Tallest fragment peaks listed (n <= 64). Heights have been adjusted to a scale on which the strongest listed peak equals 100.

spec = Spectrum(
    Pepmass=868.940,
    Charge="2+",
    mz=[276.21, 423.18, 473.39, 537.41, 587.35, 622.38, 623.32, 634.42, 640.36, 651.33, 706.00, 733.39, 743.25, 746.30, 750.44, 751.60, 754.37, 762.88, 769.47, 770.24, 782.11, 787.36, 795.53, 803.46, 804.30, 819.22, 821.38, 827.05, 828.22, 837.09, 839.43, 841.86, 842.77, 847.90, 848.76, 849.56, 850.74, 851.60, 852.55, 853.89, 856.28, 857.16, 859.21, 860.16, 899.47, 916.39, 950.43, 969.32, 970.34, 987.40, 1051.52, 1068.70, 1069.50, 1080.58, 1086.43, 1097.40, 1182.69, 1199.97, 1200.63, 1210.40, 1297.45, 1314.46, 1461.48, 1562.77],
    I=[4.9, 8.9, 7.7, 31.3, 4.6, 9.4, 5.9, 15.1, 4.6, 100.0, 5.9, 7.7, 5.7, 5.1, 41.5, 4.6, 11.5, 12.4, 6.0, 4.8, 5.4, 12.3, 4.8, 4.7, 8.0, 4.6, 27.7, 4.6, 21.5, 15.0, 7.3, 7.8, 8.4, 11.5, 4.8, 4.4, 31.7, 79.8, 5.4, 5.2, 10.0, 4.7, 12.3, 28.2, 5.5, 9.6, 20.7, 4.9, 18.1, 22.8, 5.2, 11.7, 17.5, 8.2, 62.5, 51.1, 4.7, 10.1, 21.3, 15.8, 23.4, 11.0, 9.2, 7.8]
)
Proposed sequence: VLNLSIM(ox)EAVNNM(ox)TR, 0.99
Elemental formula: C71H125N21O25S2; Calculated mass: 1735.8597 Da; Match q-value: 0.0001; Measured neutral mass: 1735.865 Da; Residues whose order the peaks leave open: V1-L2
Annotation: 276.21 (y2), 423.18 (y3 or b4-17), 537.41 (y4), 622.38 (b6-18), 640.36 (b6), 651.33 (y5), 706.00 (y12(2+)), 733.39 (y6-17), 750.44 (y6), 751.60 (y6 iso1), 762.88 (y13(2+)), 769.47 (b7-18), 787.36 (b7), 803.46 (y7-18), 804.30 (y7-17), 821.38 (y7), 860.16 (precursor-18(2+)), 899.47 (b8-17), 916.39 (b8), 950.43 (y8), 969.32 (b9-18), 970.34 (b9-17), 987.40 (b9), 1068.70 (b10-18), 1069.50 (b10-17), 1086.43 (b10), 1097.40 (y9), 1182.69 (b11-18), 1200.63 (b11), 1210.40 (y10), 1297.45 (y11), 1314.46 (b12), 1461.48 (b13), 1562.77 (b14)

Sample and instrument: Species listed for the study: Bathymodiolus thermophilus and Bathymodiolus azoricus. Sample details: material: gill tissue. Digestion of the proteins employed trypsin. The fragment scans are low resolution (about ±0.5 m/z).